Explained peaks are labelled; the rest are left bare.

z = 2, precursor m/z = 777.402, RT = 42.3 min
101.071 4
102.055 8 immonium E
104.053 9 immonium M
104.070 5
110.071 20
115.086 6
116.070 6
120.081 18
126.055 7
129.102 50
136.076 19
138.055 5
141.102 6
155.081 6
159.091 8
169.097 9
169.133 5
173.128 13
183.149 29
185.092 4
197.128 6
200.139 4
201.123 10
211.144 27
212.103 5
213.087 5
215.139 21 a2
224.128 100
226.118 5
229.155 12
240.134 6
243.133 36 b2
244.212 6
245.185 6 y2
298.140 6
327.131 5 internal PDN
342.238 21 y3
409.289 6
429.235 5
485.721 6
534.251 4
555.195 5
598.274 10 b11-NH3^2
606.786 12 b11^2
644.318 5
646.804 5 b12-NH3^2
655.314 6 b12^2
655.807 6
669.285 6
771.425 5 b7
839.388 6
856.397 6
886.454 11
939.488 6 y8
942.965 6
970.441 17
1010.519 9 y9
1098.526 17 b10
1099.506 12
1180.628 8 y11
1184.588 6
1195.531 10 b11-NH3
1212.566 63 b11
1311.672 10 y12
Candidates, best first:
1. LEMGLARDPDNPLL	almost certain
Calculated mass: 1552.7919 Da
Share of listed intensity explained: 34%
Backbone bonds with an ion: 8 of 13
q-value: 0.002
Order not shown by the fragments: L1-E2, G4-L5, D8-D10

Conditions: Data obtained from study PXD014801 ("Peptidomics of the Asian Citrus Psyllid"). Taxon: Diaphorina citri. Peptides extracted with phenol, chloroform/methanol or TCA/acetone methods, separated by centrifugal ultrafiltration, desalted, and analysed by high-resolution LC-MS/MS on an Orbitrap Fusion Lumos. A protease was not used on the sample before the peptides were measured. The instrument in this experiment was Orbitrap Fusion Lumos.